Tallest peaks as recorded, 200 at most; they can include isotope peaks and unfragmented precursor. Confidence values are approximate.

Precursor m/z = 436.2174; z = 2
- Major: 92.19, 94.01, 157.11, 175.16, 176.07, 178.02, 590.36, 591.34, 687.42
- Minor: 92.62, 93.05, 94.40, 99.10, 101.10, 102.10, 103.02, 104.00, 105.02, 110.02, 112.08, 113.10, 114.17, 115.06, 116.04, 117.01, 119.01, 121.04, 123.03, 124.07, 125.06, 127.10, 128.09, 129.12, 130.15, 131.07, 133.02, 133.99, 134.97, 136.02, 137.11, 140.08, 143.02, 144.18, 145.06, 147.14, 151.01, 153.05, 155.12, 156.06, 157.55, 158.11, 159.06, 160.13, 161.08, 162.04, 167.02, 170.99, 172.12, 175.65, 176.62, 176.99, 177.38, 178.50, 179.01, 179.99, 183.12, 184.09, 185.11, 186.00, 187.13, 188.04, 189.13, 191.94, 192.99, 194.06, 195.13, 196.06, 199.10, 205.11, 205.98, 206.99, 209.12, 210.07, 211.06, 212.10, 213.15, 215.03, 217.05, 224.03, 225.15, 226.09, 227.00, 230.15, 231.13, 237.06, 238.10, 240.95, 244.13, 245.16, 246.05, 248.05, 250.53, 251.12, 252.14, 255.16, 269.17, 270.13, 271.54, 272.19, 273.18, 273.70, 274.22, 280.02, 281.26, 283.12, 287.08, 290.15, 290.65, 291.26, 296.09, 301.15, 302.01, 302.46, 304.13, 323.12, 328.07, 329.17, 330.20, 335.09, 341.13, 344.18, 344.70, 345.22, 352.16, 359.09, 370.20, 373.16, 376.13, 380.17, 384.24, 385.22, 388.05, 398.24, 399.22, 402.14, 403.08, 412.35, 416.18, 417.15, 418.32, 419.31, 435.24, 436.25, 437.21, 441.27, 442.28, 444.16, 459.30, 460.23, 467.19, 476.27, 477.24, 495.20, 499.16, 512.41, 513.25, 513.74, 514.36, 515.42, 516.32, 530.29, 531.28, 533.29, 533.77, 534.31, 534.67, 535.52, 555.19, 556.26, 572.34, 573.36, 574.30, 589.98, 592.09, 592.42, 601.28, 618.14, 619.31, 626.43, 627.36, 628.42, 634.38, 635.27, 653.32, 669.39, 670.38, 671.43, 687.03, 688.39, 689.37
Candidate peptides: {"ALPGGGEDR": "confident, 99%"}
Chemical formula: C35H58N12O14 | Calculated monoisotopic mass: 870.4195 Da | Mass error: +0.8 ppm | Intensity explained: 43% | Backbone bonds with an ion: 6 of 8 | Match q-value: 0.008 | Observed mass: 870.420 Da
Peaks accounted for: 157.11 (a2 or y1-18), 175.16 (y1), 185.11 (b2), 273.18 (y2-17), 290.15 (y2), 344.18 (y7^2), 476.27 (y4), 516.32 (y5-17), 533.29 (y5), 573.36 (y6-17), 574.30 (y6-17 isotope), 590.36 (y6), 591.34 (y6 isotope), 670.38 (y7-17), 671.43 (y7-17 isotope), 687.42 (y7), 688.39 (y7 isotope)

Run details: Digest: trypsin. For these spectra the fragmentation method was HCD. MS2 resolution: low (0.5 m/z tolerance).